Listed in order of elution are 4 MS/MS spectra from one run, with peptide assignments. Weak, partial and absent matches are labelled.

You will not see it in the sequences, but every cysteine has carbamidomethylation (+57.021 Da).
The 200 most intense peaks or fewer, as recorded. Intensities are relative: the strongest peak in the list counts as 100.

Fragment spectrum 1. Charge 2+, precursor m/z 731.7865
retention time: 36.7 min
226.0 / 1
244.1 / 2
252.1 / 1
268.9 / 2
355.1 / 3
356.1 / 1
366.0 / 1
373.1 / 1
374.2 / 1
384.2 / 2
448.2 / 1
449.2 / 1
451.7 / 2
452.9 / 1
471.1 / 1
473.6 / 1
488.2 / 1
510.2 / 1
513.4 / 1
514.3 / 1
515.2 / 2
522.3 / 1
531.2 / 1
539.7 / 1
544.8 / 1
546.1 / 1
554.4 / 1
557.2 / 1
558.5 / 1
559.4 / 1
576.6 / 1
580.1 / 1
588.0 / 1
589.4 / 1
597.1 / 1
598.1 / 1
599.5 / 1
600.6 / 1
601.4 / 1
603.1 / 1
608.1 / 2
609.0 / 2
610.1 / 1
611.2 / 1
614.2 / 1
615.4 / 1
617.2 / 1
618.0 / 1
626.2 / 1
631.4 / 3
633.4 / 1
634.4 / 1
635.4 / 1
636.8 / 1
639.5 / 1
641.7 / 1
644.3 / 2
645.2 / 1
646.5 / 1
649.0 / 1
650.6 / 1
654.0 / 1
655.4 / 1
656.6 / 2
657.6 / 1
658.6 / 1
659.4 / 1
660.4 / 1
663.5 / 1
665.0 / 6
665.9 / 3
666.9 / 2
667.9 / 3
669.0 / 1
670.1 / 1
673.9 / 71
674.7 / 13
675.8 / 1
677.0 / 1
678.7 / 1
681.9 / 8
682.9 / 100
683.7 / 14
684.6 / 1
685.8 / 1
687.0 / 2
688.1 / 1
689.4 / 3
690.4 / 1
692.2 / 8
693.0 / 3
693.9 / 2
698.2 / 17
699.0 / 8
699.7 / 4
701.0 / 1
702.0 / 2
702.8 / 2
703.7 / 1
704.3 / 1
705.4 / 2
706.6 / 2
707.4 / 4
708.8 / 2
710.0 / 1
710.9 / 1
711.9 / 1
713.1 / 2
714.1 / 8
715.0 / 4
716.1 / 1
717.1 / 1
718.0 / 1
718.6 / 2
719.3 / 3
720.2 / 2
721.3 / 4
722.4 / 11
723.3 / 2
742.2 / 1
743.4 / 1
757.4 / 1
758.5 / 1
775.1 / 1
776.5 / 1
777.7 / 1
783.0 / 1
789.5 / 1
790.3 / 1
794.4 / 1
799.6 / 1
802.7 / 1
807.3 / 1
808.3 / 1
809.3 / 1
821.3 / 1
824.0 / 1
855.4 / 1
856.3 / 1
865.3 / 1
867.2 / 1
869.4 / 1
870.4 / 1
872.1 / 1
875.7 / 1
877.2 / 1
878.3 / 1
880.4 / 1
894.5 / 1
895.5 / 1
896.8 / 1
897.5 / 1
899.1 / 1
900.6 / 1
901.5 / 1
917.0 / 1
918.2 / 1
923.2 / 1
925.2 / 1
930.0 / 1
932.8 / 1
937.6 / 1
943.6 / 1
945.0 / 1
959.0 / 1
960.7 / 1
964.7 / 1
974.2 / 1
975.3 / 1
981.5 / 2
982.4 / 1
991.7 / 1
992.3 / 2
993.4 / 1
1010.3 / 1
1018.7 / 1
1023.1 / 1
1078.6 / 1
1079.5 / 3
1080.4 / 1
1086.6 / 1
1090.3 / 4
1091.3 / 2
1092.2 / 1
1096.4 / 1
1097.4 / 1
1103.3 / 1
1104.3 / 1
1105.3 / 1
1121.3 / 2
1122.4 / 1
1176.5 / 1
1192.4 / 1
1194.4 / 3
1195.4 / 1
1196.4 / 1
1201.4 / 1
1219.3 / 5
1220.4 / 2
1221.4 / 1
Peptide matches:
#1 MHDSHLSS[+79.9663]DEPK	very likely, 95%
Modifications: phosphorylation on S8
Formula: C56H88N17O25PS
Precursor error: -0.8 ppm
Bonds covered: 5 of 11
Protein match: Excitatory amino acid transporter 2 (Slc1a2, P43006)
Taxon: Mus musculus
Precursor neutral mass: 1461.558 Da
Stretches of unproven order: M1-H2, S4-L6, S7-D9, P11-K12
Marked peaks:
ion	m/z
y2+	244.1
b2+	268.9
y3-H2O+	355.1
y3-H2O+ M+1	356.1
y6-H3PO4+	644.3
y6-H3PO4+ M+1	645.2
parent-H3PO4++	682.9
b6+	721.3
parent-H2O++	722.4
y9+	1079.5
y9+ M+1	1080.4
b9+	1090.3
b9+ M+1	1091.3
b10-H3PO4+	1121.3
b10-H3PO4+ M+1	1122.4
y10+	1194.4
y10+ M+1	1195.4
b10+	1219.3
b10+ M+1	1220.4

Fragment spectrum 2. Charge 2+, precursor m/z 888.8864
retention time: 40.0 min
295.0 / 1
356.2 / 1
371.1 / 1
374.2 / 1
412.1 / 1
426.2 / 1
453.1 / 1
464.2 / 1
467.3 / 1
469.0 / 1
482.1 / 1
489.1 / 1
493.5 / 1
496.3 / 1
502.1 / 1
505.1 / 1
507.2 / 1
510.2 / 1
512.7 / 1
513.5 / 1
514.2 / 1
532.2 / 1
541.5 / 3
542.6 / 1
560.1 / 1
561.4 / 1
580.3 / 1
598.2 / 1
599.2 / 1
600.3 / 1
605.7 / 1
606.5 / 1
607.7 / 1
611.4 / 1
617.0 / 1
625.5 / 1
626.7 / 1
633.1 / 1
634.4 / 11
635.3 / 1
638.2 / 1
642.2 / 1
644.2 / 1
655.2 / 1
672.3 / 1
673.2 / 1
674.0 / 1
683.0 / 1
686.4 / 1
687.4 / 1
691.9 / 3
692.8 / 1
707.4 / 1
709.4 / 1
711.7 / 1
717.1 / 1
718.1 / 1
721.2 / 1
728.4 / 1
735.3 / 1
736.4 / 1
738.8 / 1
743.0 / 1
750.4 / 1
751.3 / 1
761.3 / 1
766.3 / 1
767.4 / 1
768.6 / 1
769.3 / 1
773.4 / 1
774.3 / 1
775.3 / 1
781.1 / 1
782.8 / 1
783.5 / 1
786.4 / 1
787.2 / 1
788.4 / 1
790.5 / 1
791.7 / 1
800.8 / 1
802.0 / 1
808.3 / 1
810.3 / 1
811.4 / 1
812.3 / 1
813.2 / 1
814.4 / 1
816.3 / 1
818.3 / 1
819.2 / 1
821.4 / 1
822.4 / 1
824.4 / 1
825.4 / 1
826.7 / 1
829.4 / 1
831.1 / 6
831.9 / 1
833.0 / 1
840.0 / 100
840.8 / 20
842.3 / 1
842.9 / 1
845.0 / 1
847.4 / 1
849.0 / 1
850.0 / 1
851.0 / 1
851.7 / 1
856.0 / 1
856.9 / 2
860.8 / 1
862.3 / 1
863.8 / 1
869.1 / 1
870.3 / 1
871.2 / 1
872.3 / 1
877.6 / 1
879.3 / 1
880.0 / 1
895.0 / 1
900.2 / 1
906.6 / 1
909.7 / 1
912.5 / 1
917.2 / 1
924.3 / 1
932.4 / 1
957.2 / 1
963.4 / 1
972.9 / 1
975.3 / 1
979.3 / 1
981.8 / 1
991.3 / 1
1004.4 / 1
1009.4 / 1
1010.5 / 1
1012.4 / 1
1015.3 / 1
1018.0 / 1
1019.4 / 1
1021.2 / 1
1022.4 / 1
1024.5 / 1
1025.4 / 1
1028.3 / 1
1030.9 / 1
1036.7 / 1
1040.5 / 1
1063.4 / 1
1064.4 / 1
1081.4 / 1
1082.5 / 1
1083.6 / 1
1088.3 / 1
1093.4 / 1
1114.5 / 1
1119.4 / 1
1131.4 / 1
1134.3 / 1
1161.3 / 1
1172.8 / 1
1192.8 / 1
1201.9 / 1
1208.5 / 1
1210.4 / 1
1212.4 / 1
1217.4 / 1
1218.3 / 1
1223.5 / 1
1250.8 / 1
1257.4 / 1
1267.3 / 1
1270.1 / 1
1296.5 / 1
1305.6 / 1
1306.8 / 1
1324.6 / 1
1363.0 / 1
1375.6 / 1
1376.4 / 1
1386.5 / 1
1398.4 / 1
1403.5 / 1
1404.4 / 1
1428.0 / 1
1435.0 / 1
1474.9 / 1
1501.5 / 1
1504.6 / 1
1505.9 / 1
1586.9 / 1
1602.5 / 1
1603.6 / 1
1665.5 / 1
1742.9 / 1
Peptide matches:
#1 GGLS[+79.9663]DGEGPPGGRGEAQR	toss-up, 60%
#2 anything else	toss-up, 40%
Precursor neutral mass: 1775.758 Da
Marked peaks:
ion	m/z
y11++	541.5
y13++	634.4
y14++	691.9
parent-H3PO4++	840.0

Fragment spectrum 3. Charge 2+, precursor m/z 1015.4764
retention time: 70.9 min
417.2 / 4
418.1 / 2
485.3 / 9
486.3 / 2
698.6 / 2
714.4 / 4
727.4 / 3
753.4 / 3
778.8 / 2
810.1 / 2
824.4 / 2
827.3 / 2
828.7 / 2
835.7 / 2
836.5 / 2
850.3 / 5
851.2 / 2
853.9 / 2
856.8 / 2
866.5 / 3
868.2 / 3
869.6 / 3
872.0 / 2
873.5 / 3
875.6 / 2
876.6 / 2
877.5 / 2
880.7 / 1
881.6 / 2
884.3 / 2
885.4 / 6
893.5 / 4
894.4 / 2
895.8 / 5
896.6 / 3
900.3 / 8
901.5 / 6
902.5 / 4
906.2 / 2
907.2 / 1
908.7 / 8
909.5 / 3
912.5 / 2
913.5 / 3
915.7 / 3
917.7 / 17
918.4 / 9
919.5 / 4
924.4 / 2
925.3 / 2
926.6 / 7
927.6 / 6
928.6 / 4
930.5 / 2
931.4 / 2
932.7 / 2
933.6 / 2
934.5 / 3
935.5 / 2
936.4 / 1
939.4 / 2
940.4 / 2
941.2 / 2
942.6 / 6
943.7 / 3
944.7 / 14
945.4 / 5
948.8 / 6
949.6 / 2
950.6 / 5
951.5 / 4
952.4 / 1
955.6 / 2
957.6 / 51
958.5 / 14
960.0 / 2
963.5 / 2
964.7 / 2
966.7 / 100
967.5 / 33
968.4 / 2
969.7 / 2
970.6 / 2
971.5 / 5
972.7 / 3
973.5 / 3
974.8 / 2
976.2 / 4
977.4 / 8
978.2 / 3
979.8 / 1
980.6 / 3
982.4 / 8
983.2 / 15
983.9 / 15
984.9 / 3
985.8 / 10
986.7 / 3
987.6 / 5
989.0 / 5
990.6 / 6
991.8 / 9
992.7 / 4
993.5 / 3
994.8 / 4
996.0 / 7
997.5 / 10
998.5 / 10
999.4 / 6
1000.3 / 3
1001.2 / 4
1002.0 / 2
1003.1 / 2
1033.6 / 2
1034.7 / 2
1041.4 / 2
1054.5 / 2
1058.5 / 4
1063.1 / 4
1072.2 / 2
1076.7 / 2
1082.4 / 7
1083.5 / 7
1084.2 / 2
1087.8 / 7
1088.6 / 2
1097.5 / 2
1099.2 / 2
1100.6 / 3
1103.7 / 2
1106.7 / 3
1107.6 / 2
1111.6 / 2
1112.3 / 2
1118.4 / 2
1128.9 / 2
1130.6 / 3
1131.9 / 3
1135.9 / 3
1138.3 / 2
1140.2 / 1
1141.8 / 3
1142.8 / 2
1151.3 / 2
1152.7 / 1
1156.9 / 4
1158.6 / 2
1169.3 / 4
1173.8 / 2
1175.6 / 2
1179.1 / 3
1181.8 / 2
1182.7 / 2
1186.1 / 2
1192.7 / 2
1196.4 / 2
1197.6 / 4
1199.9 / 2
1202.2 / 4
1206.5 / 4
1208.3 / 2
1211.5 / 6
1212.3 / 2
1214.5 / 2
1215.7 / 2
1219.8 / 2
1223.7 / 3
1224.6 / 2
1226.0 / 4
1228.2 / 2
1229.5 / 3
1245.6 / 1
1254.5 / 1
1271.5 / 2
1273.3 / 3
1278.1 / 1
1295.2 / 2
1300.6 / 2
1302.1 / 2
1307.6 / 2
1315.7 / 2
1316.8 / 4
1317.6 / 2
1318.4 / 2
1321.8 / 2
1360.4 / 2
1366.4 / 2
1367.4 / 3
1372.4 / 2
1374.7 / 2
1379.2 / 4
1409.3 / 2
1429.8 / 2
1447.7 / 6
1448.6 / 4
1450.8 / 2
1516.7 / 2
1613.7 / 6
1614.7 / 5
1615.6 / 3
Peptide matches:
#1 MERPSISVIS[+79.9663]PTS[+79.9663]PGALK	toss-up, 55%
#2 MERPSISVISPT[+79.9663]S[+79.9663]PGALK	toss-up, 40%
Protein match: Regulating synaptic membrane exocytosis protein 1 (Rims1, Q99NE5)
Taxon: Mus musculus
Precursor neutral mass: 2028.938 Da
Marked peaks, taking the likeliest candidate:
ion	m/z
b3+	417.2
y5+	485.3
y5+ M+1	486.3
b6+	714.4
y7+	753.4
b8+	900.3
b8+ M+1	901.5
parent-H3PO4++	966.7
b10-H3PO4+	1082.4
y10+	1130.6
y11-H2O+	1211.5
y11+	1229.5
b13-H3PO4+	1447.7
b13-H3PO4+ M+1	1448.6
y15+	1613.7

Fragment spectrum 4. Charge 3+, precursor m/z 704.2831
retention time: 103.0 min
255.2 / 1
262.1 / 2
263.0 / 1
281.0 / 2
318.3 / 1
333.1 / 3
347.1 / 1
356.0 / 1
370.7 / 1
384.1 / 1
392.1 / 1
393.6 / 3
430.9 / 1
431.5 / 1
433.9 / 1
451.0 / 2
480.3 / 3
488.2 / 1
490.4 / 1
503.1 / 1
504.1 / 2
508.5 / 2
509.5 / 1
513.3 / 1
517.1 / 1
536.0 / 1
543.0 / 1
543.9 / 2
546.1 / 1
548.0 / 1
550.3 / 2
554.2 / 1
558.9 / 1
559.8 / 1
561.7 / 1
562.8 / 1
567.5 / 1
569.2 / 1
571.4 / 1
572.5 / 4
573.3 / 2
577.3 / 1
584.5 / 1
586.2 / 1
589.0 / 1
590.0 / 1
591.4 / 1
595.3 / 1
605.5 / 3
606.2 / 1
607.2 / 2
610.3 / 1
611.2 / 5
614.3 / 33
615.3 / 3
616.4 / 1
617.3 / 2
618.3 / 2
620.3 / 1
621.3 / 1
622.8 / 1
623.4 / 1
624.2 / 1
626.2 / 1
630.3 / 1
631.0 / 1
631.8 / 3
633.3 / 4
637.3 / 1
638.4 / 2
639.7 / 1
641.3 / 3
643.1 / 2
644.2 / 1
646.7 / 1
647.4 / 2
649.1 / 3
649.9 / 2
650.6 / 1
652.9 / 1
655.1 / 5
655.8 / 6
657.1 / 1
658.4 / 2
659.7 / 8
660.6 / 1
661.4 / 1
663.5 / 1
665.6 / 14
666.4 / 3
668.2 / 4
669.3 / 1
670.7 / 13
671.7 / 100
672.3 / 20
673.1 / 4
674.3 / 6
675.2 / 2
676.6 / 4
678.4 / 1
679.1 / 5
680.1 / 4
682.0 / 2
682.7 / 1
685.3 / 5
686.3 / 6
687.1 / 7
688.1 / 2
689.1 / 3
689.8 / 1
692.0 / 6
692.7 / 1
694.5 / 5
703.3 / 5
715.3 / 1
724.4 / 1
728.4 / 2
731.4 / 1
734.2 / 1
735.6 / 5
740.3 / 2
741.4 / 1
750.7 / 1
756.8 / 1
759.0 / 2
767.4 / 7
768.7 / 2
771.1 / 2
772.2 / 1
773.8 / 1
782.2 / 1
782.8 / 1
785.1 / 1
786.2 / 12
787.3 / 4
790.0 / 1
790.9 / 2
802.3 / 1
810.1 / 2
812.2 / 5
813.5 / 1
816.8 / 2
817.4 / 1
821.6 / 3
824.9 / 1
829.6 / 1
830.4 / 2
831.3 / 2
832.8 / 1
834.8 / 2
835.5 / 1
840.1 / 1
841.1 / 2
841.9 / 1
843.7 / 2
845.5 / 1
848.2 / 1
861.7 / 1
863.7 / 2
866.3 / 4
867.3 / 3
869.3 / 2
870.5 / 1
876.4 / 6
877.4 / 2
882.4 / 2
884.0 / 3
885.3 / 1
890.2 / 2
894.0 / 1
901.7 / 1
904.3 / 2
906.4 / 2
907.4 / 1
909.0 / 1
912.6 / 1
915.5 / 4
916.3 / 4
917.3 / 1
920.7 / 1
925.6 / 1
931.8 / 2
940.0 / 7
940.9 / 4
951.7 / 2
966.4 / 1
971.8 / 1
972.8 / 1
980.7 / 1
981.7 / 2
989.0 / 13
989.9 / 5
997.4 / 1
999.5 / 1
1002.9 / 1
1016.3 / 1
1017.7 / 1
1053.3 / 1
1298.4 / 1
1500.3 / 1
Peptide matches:
#1 [+42.0106]-SDTS[+79.9663]EEIPNFEEMFASR	toss-up, 40%
#2 [+42.0106]-S[+79.9663]DTSEEIPNFEEMFASR	long shot, 35%
#3 [+42.0106]-SDT[+79.9663]SEEIPNFEEMFASR	long shot, 20%
Protein match: RNA guanine-N7 methyltransferase activating subunit (Ramac, Q9CQY2)
Taxon: Mus musculus
Precursor neutral mass: 2109.827 Da
Marked peaks, taking the likeliest candidate:
ion	m/z
y3+	333.1
y4+	480.3
y5+	611.2
y10++	614.3
y11++	670.7
parent-H3PO4+++	671.7
b11++	686.3
y12++	735.6
b13-H3PO4++	767.4
b6+	771.1
b7-H3PO4+	786.2
b7-H3PO4+ M+1	787.3
b14-H3PO4++	841.1
b7-H2O+	866.3
b7-H2O+ M+1	867.3
b15-H3PO4++	876.4

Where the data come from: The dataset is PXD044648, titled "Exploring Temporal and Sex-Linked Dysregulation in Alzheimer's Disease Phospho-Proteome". Sample source (organism): Mus musculus. Digestion of the proteins employed trypsin. Acquired on LTQ Orbitrap Elite with CID. Fragment tolerance: 0.5 m/z.